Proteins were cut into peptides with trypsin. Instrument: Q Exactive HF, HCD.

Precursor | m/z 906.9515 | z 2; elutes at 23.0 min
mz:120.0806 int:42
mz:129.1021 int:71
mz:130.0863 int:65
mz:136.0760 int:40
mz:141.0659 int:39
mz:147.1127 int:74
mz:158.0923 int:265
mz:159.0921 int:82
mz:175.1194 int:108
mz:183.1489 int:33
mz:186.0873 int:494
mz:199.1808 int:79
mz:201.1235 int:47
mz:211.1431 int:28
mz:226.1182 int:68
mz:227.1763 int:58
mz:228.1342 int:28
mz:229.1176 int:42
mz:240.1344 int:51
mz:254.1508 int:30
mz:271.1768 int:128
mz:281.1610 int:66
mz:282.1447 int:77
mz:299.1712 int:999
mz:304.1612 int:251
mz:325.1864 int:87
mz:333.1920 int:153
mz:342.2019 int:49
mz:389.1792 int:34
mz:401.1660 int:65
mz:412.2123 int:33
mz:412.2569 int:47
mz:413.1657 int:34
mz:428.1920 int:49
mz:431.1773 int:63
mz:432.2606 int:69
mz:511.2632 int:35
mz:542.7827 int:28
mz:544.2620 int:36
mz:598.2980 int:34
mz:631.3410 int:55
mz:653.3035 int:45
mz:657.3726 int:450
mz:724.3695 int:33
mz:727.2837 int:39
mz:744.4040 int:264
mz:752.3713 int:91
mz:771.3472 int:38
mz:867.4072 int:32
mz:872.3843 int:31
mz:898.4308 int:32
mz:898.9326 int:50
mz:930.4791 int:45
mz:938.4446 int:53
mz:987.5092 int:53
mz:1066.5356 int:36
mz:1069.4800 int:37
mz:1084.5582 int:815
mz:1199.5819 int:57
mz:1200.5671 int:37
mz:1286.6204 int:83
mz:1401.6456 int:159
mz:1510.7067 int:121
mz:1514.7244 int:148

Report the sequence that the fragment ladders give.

For the precursor at m/z 906.9515 in charge state 2+, the neutral mass is 1811.888 Da.

For the y series, read from the C-terminus and start from water plus a proton (19.018):
y1 147.1127: +128.0949 = K
y2 333.1920: +186.0793 = W
y3 432.2606: +99.0686 = V
y5 657.3726: +225.1120 = perhaps P + Q (order unknown)
y6 744.4040: +87.0314 = S
y7 930.4791: +186.0751 = W
y8 987.5092: +57.0301 = G
y9 1084.5582: +97.0490 = P
y10 1199.5819: +115.0237 = D
y11 1286.6204: +87.0385 = S
y12 1401.6456: +115.0252 = D
y13 1514.7244: +113.0788 = L/I
Interval from the last y ion to the full peptide (MH+): 298.17 = a gap that this step does not resolve

b series (read from the N-terminus; start 1.007, a proton):
b2 186.0873: +185.0800 = perhaps A + N, or G + Q (order unknown)
b3 299.1712: +113.0839 = L/I
b4 412.2569: +113.0857 = L/I

From these steps alone: [185.0800 Da]LLDSDPGWS[225.1120 Da]VWK. Any L could be I.

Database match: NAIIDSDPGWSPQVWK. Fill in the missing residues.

- NA: calculated 185.080, observed 185.0800
- PQ: calculated 225.111, observed 225.1120
Peptide mass: 1811.884 Da (calculated).

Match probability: 99%
Assignments: y1 147.11 | y2 333.19 | y3 432.26 | y5 657.37 | y6 744.40 | y7 930.48 | y8 987.51 | y9 1084.56 | y9^2 542.78 | y10 1199.58 | y11 1286.62 | y12 1401.65 | y13 1514.72 | b2 186.09 | b3 299.17 | b4 412.26 | y1-18 129.10 | y1-17 130.09 | b3-18 281.16 | b3-17 282.14 | a2 158.09 | a3 271.18 | precursor-17^2 898.43 | internal-II-28 199.18 | internal-ID-28 201.12 | internal-PQ 226.12 | internal-II 227.18 | internal-QV 228.13 | internal-ID 229.12 | internal-PQV 325.19 | internal-IID 342.20 | internal-PGWS 428.19 | internal-IDSD 431.18 | internal-PQVW 511.26 | internal-PGWSPQ 653.30 | imm. W 159.09 | precursor-17^2+i 898.93